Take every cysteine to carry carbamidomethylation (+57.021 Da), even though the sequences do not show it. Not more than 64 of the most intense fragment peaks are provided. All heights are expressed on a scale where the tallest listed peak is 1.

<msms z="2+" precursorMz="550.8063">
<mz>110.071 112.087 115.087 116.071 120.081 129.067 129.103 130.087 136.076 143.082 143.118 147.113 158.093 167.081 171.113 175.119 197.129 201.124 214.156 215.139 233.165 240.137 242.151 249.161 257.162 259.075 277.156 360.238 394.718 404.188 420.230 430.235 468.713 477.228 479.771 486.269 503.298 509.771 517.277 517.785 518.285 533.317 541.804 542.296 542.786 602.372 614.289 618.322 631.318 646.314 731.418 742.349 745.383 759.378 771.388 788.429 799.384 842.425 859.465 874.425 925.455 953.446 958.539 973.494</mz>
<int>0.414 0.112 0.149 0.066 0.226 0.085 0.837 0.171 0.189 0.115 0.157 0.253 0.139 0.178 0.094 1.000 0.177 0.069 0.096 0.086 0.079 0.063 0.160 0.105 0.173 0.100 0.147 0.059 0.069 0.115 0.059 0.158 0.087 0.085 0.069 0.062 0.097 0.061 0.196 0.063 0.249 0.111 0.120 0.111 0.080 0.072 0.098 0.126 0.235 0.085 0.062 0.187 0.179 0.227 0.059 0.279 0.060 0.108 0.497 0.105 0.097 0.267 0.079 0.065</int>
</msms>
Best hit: AAVAGLDKAER, highly likely, 90% / QLEQLEGKR, less likely, 5%
Modified residues: none | Monoisotopic mass: 1099.5986 Da | Precursor error: -0.5 ppm | Explained intensity: 34% | Neutral mass: 1099.598 Da
Peak identities under the best match:
m/z 112.09: imm. R-NH3
m/z 115.09: a2
m/z 143.08: b2
m/z 158.09: y1-NH3
m/z 175.12: y1
m/z 214.16: a3
m/z 242.15: b3
m/z 394.72: y7²⁺
m/z 430.24: y8²⁺
m/z 479.77: y9²⁺
m/z 486.27: y4-NH3
m/z 503.30: y4
m/z 541.80: prec-H2O²⁺
m/z 542.30: prec-NH3²⁺
m/z 618.32: y5
m/z 788.43: y7
m/z 859.47: y8
m/z 958.54: y9

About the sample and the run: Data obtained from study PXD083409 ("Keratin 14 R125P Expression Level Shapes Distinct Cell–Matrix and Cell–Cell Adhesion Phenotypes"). Organism: Homo sapiens. Conditions of this sample: material: integrin adhesion complexes from keratinocytes; time: 72 h culture; extract: DTBP-crosslinked integrin adhesion complex isolation, in-gel trypsin digestion. Protease: trypsin. MS/MS acquired on Q Exactive HF.